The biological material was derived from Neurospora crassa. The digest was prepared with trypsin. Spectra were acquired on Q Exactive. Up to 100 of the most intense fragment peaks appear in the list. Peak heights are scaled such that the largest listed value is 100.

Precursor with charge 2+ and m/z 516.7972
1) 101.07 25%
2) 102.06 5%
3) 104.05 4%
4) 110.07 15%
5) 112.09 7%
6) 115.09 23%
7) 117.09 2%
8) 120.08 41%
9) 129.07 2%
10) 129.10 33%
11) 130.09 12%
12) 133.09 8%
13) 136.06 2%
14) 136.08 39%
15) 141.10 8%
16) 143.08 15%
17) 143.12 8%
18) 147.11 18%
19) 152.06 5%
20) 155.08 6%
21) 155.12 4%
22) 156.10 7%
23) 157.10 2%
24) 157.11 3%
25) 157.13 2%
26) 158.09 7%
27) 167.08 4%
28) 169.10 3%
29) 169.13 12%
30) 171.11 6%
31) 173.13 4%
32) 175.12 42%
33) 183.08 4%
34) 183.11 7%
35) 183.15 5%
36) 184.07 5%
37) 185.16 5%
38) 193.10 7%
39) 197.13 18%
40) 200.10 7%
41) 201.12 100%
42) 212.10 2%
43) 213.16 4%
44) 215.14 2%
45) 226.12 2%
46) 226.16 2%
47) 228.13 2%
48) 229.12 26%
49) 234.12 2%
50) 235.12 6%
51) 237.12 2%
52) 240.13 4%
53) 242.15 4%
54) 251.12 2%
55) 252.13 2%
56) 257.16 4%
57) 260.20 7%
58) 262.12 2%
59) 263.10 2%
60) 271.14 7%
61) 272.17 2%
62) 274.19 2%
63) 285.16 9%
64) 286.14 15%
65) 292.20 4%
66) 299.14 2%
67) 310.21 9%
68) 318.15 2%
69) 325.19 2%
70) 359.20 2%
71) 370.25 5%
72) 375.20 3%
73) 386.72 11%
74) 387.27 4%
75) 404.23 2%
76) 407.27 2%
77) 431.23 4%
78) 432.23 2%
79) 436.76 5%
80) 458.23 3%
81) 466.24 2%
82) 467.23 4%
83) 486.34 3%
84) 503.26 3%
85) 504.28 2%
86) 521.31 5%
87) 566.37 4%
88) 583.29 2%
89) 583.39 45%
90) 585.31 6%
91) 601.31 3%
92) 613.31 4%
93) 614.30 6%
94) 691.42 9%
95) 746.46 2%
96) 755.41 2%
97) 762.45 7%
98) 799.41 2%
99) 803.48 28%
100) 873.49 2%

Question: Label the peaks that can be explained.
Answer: 147.11 y1 +K; 260.20 y2 +I; 407.27 y3 +F; 521.31 y4 +N; 691.42 y6 +GL; 762.45 y7 +A; 143.08 b2 +AA; 271.14 b3 +Q; 129.10 y1-H2O; 130.09 y1-NH3; 504.28 y4-NH3; 873.49 y8-NH3; 115.09 a2; 101.07 imm Q; 120.08 imm F

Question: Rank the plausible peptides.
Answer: AAQAGLNFIK
Chance of being right: 0.95
Looks chimeric with: DIGYPVIVR/2 at m/z 516.30, with 175.12 y1; 229.12 b2; 274.19 y2; 286.14 b3; 387.27 y3; 486.34 y4; 583.39 y5; 746.46 y6; 803.48 y7